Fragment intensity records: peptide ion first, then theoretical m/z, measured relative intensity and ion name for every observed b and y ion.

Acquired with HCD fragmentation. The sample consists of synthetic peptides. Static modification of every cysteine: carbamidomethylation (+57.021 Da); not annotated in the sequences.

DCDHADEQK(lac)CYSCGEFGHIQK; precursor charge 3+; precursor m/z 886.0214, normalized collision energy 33
- 915.4683: 100 [y8]
- 729.4042: 50 [y6]
- 582.3358: 44 [y5]
- 275.1714: 32 [y2]
- 525.3143: 30 [y4]
- 147.1128: 25 [y1]
- 388.2554: 23 [y3]
- 858.4468: 16 [y7]
- 365.2057: 6 [y6++]
- 458.2378: 5 [y8++]

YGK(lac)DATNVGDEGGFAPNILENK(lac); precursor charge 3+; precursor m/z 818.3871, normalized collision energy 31
- 899.4833: 100 [y7]
- 450.2453: 52 [y7++]
- 575.3035: 50 [y4]
- 462.2195: 46 [y3]
- 970.5204: 45 [y8]
- 536.2351: 28 [b4]
- 1231.6317: 18 [y11]
- 688.3876: 17 [y5]
- 921.4312: 16 [b8]
- 110.0706: 16 [y1++]
- 421.2082: 16 [b3]
- 1174.6102: 14 [y10]
- 822.3628: 14 [b7]
- 708.3199: 14 [b6]
- 461.2193: 12 [b8++]
- 1117.5887: 12 [y9]
- 485.7638: 11 [y8++]
- 802.4305: 11 [y6]
- 607.2722: 11 [b5]
- 816.3992: 8 [y15++]
- 668.7862: 5 [b13++]
- 939.9288: 5 [b18++]
- 978.4527: 5 [b9]
- 616.3195: 5 [y11++]
- 777.8390: 4 [b15++]
- 211.1077: 4 [b3++]
- 221.0921: 4 [b2]
- 1060.9922: 3 [b20++]
- 1093.4796: 2 [b10]
- 547.2435: 2 [b10++]
- 1360.6743: 2 [y12]
- 1532.7228: 2 [y14]
- 742.3204: 2 [b14++]
- 1483.6335: 2 [b14]
- 489.7300: 1 [b9++]
- 959.4631: 1 [y18++]
- 1475.7013: 1 [y13]
- 1631.7911: 1 [y15]
- 640.2755: 1 [b12++]

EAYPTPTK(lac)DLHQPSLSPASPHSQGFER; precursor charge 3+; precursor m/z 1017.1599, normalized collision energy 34
- 1596.7765: 100 [y15]
- 1212.5756: 89 [y11]
- 957.4537: 65 [y8]
- 201.0870: 55 [b2]
- 1299.6077: 39 [y12]
- 723.3420: 36 [y6]
- 1343.6647: 31 [y24++]
- 606.7914: 29 [y11++]
- 175.1190: 29 [y1]
- 1044.4857: 26 [y9]
- 1244.6144: 26 [y22++]
- 798.8919: 20 [y15++]
- 479.2305: 18 [y8++]
- 1724.8351: 16 [y16]
- 1115.5228: 15 [y10]
- 1412.6917: 13 [y13]
- 931.4506: 11 [y17++]
- 430.7041: 11 [y7++]
- 636.3100: 11 [y5]
- 860.4009: 11 [y7]
- 1861.8940: 10 [y17]
- 558.2651: 10 [y10++]
- 508.2514: 9 [y4]
- 650.3074: 8 [y12++]
- 522.7465: 7 [y9++]
- 987.9927: 6 [y18++]
- 362.1747: 5 [y6++]
- 226.1186: 5 [y3++]

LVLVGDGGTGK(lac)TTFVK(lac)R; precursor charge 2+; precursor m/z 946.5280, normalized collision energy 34
- 213.1598: 100 [b2]
- 1467.7438: 94 [y13]
- 1295.6954: 55 [y11]
- 326.2438: 44 [b3]
- 1080.6047: 34 [y8]
- 823.4672: 33 [y6]
- 175.1190: 27 [y1]
- 1566.8123: 26 [y14]
- 1410.7223: 23 [y12]
- 722.4196: 18 [y5]
- 375.2350: 18 [y2]
- 1181.6525: 17 [y9]
- 1238.6740: 17 [y10]
- 474.3035: 14 [y3]
- 621.3719: 12 [y4]
- 1023.5833: 10 [y7]
- 1679.8962: 10 [y15]
- 425.3122: 3 [b4]
- 783.9097: 1 [y14++]

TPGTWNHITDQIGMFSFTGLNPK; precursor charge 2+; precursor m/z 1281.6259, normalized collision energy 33
- 244.1656: 100 [y2]
- 358.2085: 44 [y3]
- 794.3580: 35 [b7]
- 907.4421: 35 [b8]
- 1655.8098: 31 [y15]
- 1198.5925: 26 [y11]
- 629.3617: 22 [y6]
- 1123.5167: 20 [b10]
- 147.1128: 19 [y1]
- 528.3140: 17 [y5]
- 776.4301: 16 [y7]
- 256.1292: 16 [b3]
- 863.4622: 16 [y8]
- 1251.5753: 14 [b11]
- 1439.7351: 13 [y13]
- 1010.5306: 11 [y9]
- 1311.6765: 10 [y12]
- 1768.8938: 10 [y16]
- 711.3441: 7 [b13++]

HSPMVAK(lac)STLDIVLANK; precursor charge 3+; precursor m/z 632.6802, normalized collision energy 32
- 147.1128: 100 [y1]
- 537.3137: 9 [y10++]
- 412.2102: 8 [b7++]
- 261.1557: 6 [y2]
- 225.0982: 6 [b2]
- 332.1928: 6 [y3]
- 772.4564: 5 [y7]
- 623.2970: 4 [b6]
- 637.3718: 4 [y11++]
- 312.1521: 3 [b6++]
- 657.4294: 3 [y6]
- 885.5404: 3 [y8]
- 552.2599: 3 [b5]
- 823.4131: 3 [b7]
- 1073.6201: 3 [y10]
- 445.2769: 2 [y4]
- 910.4451: 2 [b8]
- 544.3453: 2 [y5]
- 620.3055: 2 [b11++]
- 818.4424: 2 [b15++]
- 1239.6038: 1 [b11]
- 676.8476: 1 [b12++]
- 455.7262: 1 [b8++]
- 986.5881: 1 [y9]
- 453.1915: 1 [b4]
- 1352.6879: 1 [b12]
- 443.2738: 1 [y8++]

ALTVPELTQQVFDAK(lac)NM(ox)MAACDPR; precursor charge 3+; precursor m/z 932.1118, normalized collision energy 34
- 272.1717: 100 [y2]
- 286.1761: 19 [b3]
- 185.1284: 13 [b2]
- 175.1190: 13 [y1]
- 387.1987: 3 [y3]
- 385.2445: 1 [b4]

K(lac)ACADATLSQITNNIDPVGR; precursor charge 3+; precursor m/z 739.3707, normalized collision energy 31
- 428.2616: 100 [y4]
- 985.5061: 61 [y9]
- 543.2885: 36 [y5]
- 232.1404: 29 [y2]
- 175.1190: 24 [y1]
- 272.1605: 23 [b2]
- 1098.5902: 21 [y10]
- 656.3726: 18 [y6]
- 884.4584: 17 [y8]
- 770.4155: 12 [y7]
- 689.2923: 11 [b6]
- 894.9253: 11 [b16++]
- 432.1911: 4 [b3]
- 1226.6488: 2 [y11]
- 214.6344: 2 [y4++]
- 331.2088: 1 [y3]
- 857.4420: 1 [y16++]
- 503.2282: 1 [b4]
- 1313.6808: 1 [y12]
- 1527.8125: 1 [y14]
- 309.6312: 1 [b5++]